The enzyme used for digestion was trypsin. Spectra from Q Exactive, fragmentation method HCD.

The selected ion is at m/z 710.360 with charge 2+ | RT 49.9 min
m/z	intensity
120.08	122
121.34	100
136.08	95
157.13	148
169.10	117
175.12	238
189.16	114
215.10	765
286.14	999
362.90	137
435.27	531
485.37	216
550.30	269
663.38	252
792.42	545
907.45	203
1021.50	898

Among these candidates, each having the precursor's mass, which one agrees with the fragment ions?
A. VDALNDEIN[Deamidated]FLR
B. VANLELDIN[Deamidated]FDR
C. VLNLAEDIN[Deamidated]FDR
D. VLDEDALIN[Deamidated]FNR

VDALNDEIN[Deamidated]FLR, choice A.

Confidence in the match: very high
Peak identities: 175.12 y1+ | 435.27 y3+ | 550.30 y4+ | 663.38 y5+ | 792.42 y6+ | 907.45 y7+ | 1021.50 y8+ | 215.10 b2+ | 286.14 b3+ | 120.08 F immonium